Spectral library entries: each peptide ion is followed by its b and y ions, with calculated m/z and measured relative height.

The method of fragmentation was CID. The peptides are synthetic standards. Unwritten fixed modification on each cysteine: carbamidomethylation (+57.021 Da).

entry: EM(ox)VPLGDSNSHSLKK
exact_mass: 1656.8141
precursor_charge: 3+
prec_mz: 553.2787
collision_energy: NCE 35
mass_to_charge: [238.166,275.208,277.085,306.695,350.211,376.154,388.292,407.233,450.749,475.324,508.262,536.773,586.291,593.315,612.383,635.772,641.841,643.312,691.375,692.314,699.415,756.362,758.339,764.893,813.458,900.490,959.414,1383.621]
intensity: [0.1,0.1,1.8,0.1,0.3,1.3,0.3,0.2,2.7,0.3,2.2,10.7,0.1,2.3,0.2,0.1,100.0,2.1,23.0,1.6,0.1,3.8,0.3,0.2,0.1,0.1,0.1,0.1]
ann: ["y4++","y2","b2","y5++","y6++","b3","y3","y7++","y8++","y4","y9++","y10++","b5","y11++","y5","b12++","y12++","b6","y13++","b13++","y6","b14++","b7","y14++","y7","y8","b9","b13"]

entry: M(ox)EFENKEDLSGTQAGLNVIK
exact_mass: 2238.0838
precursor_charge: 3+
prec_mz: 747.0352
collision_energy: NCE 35
mass_to_charge: [260.197,277.085,322.211,359.265,398.171,421.758,424.154,462.692,472.282,473.308,500.793,520.206,544.309,553.196,576.747,586.392,600.851,620.264,643.414,648.774,658.364,667.239,699.298,714.451,722.886,763.327,786.933,795.334,798.846,827.357,842.509,883.899,908.476,924.377,940.920,943.557,982.010,990.454,1000.579,1039.404,1046.996,1087.611,1152.488,1200.695,1239.520,1296.541,1315.722,1397.589,1444.764,1525.647,1572.859,1596.685,1686.902]
intensity: [7.7,6.7,0.5,6.0,0.4,4.1,9.3,0.7,6.0,33.3,4.0,10.8,11.8,9.6,18.1,12.2,5.5,27.0,100.0,7.8,1.6,17.0,27.4,76.6,4.8,38.8,3.2,5.0,99.7,16.3,34.3,31.2,14.7,11.6,22.1,13.8,31.5,52.6,25.0,33.3,82.7,13.3,24.8,1.1,15.9,4.5,0.4,2.5,0.2,0.3,0.1,0.1,0.1]
ann: ["y2","b2","y6++","y3","b6++","y8++","b3","b7++","y9++","y4","y10++","b8++","y11++","b4","b9++","y5","y12++","b10++","y6","b11++","y13++","b5","b12++","y7","y14++","b13++","y15++","b6","b14++","b15++","y8","b16++","y17++","b7","b17++","y9","y18++","b18++","y10","b8","b19++","y11","b9","y12","b10","b11","y13","b12","y14","b13","y15","b14","y16"]

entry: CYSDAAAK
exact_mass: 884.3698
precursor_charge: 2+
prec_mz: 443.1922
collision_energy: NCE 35
mass_to_charge: [147.113,218.150,238.129,281.645,289.187,324.101,360.224,363.177,411.133,475.251,526.160,562.283,597.197,668.234,725.346,739.272]
intensity: [5.0,5.3,4.8,0.8,5.5,20.2,14.9,0.7,6.1,8.1,8.1,100.0,1.7,2.4,6.5,2.5]
ann: ["y1","y2","y5++","y6++","y3","b2","y4","y7++","b3","y5","b4","y6","b5","b6","y7","b7"]

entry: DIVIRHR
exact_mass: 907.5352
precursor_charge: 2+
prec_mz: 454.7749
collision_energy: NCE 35
mass_to_charge: [175.119,229.118,291.185,299.190,312.178,328.187,340.719,397.261,441.271,468.279,581.363,597.372,680.431,734.431,793.516]
intensity: [46.3,21.9,10.5,7.1,12.7,7.4,25.0,100.0,21.6,8.8,13.5,18.1,15.1,33.0,1.4]
ann: ["y1","b2","y4++","b5++","y2","b3","y5++","y6++","b4","y3","y4","b5","y5","b6","y6"]

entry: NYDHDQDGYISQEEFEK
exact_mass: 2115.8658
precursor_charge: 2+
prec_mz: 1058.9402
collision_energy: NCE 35
mass_to_charge: [393.140,423.224,473.170,530.199,552.266,611.244,645.226,654.760,681.309,718.789,773.285,783.311,794.344,809.368,847.832,862.874,888.312,896.400,920.387,921.366,945.333,1001.919,1009.484,1108.397,1172.547,1221.481,1229.568,1308.513,1344.595,1436.571,1472.654,1565.614,1587.681,1694.656,1724.740,1839.767,1841.725,1970.767]
intensity: [0.9,10.7,0.3,6.4,12.3,6.5,22.2,0.1,17.0,0.6,13.9,1.9,1.0,10.5,3.0,38.2,70.9,92.3,47.8,9.9,11.4,17.2,38.9,33.2,8.8,58.2,100.0,7.7,22.2,8.3,21.4,12.7,26.4,11.4,4.7,2.8,7.5,3.9]
ann: ["b3","y3","b8++","b4","y4","b10++","b5","b11++","y5","b12++","b6","b13++","y13++","y6","b14++","y14++","b7","y7","y15++","b15++","b8","y16++","y8","b9","y9","b10","y10","b11","y11","b12","y12","b13","y13","b14","y14","y15","b15","b16"]